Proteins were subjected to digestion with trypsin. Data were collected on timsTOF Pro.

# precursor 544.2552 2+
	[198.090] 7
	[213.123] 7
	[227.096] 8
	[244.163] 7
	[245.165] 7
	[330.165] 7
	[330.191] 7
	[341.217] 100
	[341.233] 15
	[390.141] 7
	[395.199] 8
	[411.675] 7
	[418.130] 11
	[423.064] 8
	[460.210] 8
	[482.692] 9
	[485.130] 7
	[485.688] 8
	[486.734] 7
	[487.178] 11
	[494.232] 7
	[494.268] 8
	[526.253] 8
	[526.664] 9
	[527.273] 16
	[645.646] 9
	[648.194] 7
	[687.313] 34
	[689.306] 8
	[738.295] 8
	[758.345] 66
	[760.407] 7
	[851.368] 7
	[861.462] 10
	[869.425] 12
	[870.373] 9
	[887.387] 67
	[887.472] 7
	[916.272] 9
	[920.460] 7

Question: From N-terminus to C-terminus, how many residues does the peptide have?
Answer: Residues: 10.

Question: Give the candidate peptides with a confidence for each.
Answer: SIEAC[+57.0215]GEPPK (prob. 99%)

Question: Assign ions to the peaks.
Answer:
  244.16 y2
  330.17 b3
  341.22 y3
  527.27 y5
  687.31 y6
  758.35 y7
  870.37 y8-NH3
  887.39 y8

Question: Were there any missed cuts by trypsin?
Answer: There are none.

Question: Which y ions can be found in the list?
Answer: y2, y3, y5, y6, y7 and y8.